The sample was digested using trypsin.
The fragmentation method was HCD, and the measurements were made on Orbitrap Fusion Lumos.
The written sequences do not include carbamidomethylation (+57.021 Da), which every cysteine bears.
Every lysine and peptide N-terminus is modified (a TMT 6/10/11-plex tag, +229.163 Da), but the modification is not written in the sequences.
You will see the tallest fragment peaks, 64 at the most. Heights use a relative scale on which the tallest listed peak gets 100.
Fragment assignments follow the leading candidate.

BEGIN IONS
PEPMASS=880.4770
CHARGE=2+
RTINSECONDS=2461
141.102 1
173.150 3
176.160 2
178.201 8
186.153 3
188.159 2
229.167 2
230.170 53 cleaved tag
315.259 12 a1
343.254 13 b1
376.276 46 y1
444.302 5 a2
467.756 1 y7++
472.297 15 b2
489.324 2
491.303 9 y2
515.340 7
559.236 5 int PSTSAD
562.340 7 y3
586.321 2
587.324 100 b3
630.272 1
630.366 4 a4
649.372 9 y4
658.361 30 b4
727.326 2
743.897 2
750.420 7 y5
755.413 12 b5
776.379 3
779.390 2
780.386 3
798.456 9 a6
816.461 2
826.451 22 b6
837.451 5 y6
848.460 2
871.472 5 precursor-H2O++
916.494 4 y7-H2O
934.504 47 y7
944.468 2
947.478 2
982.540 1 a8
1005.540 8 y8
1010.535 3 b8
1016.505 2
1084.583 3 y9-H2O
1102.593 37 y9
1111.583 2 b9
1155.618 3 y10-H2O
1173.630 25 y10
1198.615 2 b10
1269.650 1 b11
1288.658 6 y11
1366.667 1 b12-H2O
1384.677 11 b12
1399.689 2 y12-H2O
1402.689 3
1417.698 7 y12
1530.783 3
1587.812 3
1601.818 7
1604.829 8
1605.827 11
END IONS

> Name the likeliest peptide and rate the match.
IEDAPAPSTSADK
Posterior probability: 99%
Close rivals: none

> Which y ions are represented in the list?
y1, y2, y3, y4, y5, y6, y7, y8, y9, y10, y11 and y12.

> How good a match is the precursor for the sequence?
Referenced to the computed m/z of 880.4775, the error is -0.6 ppm.

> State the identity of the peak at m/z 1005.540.
That's y8 at m/z 1005.540, in other words the last 8 residues (APSTSADK), charge 1+.